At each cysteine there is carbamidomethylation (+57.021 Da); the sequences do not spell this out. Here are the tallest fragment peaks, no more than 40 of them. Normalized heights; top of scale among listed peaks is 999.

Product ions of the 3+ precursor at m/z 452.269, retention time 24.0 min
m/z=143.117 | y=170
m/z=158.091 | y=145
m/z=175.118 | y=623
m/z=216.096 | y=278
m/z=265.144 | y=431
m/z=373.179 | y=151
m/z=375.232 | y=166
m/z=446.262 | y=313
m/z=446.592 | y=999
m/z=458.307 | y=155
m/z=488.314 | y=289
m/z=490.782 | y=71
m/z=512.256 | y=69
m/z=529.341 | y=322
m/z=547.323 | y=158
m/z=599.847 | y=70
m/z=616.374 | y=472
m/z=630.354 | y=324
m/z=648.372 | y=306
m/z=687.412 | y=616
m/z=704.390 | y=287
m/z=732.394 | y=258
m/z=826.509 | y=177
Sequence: RTDRPAGIILSR
ID confidence: very strong
Calculated monoisotopic mass: 1353.7841 Da | Share of listed intensity explained: 53% | Bonds covered: 7 of 11 | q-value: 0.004 | Neutral mass: 1353.785 Da | Residues the ladder does not order: T2-D3, P5-I8
Peak assignments: precursor-NH3³⁺ 446.592, y1 175.118, b4²⁺ 265.144, precursor-H2O³⁺ 446.262, y4 488.314, y8 826.509, y3 375.232, b10²⁺ 547.323, b3 373.179, y1-NH3 158.091, b9²⁺ 490.782, y11²⁺ 599.847, b4-NH3 512.256

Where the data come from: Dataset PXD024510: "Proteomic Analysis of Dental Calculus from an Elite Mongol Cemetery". Experimental condition: organism: Homo sapiens; material: dental calculus (archaeological); extract: SP3 protein extraction, trypsin digest. Proteolytic enzyme: trypsin. MS used: Q Exactive.